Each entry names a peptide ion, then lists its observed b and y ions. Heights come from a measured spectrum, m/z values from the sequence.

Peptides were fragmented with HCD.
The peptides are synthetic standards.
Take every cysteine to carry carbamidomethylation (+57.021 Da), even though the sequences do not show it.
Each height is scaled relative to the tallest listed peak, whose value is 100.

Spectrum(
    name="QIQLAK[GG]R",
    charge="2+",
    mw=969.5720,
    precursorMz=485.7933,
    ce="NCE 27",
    peaks={175.119: (23, "y_1+"), 242.150: (21, "b_2+"), 365.222: (9, "y_5++"), 370.208: (9, "b_3+"), 417.257: (39, "y_2+"), 488.294: (82, "y_3+"), 601.378: (70, "y_4+"), 729.437: (100, "y_5+"), 842.521: (8, "y_6+")}
)

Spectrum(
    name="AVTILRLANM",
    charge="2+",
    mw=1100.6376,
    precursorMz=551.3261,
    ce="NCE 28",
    peaks={150.058: (19, "y_1+"), 171.113: (46, "b_2+"), 264.101: (24, "y_2+"), 272.160: (22, "b_3+"), 335.138: (2, "y_3+"), 385.245: (6, "b_4+"), 415.749: (2, "y_7++"), 448.222: (3, "y_4+"), 466.273: (7, "y_8++"), 476.801: (2, "b_9++"), 515.807: (1, "y_9++"), 604.324: (21, "y_5+"), 654.430: (8, "b_6+"), 717.408: (70, "y_6+"), 767.514: (8, "b_7+"), 830.492: (29, "y_7+"), 838.551: (28, "b_8+"), 931.539: (100, "y_8+"), 952.594: (13, "b_9+")}
)

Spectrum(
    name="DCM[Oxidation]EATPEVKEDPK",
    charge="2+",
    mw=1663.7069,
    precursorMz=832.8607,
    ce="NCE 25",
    peaks={244.166: (100, "y_2+"), 276.065: (4, "b_2+"), 359.193: (2, "y_3+"), 423.100: (3, "b_3+"), 488.235: (3, "y_4+"), 552.143: (6, "b_4+"), 616.330: (6, "y_5+"), 623.180: (8, "b_5+"), 695.332: (8, "y_12++"), 715.398: (3, "y_6+"), 724.228: (11, "b_6+"), 775.347: (10, "y_13++"), 941.494: (31, "y_8+"), 1042.542: (11, "y_9+"), 1113.579: (8, "y_10+"), 1242.621: (5, "y_11+"), 1306.529: (4, "b_11+"), 1389.657: (3, "y_12+"), 1421.556: (74, "b_12+")}
)